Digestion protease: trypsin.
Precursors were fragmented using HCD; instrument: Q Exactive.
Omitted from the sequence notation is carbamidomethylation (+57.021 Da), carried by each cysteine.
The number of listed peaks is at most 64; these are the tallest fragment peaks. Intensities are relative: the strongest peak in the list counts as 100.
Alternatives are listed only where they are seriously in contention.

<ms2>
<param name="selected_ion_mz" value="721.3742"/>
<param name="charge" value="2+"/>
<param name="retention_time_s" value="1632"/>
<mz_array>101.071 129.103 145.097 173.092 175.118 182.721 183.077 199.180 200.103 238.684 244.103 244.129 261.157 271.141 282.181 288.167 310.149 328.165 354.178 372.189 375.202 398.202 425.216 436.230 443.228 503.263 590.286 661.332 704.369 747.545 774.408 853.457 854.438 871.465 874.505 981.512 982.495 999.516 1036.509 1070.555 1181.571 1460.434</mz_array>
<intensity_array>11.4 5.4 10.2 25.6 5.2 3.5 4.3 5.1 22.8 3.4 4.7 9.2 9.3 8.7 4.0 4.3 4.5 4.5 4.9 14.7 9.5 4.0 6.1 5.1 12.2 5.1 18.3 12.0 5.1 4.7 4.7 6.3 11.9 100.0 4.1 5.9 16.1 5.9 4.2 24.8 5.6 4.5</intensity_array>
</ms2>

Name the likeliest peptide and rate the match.
- TAAQAQPLASQNNK, near certain, 99%

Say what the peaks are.
101.071 [Imm-Q]; 129.103 [y1-H2O]; 145.097 [a2]; 173.092 [b2]; 200.103 [internal AQ]; 244.129 [b3]; 261.157 [y2]; 271.141 [internal AAQ]; 282.181 [internal PLA]; 328.165 [internal QAQ]; 354.178 [b4-H2O]; 372.189 [b4]; 375.202 [y3]; 425.216 [b5-H2O]; 436.230 [y8++]; 443.228 [b5]; 503.263 [y4]; 590.286 [y5]; 661.332 [y6]; 774.408 [y7]; 853.457 [y8-H2O]; 854.438 [y8-NH3]; 871.465 [y8]; 981.512 [y9-H2O]; 982.495 [y9-NH3]; 999.516 [y9]; 1070.555 [y10]; 1181.571 [b12]

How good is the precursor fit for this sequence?
Calculation gives m/z 721.3733, hence an error of +1.2 ppm.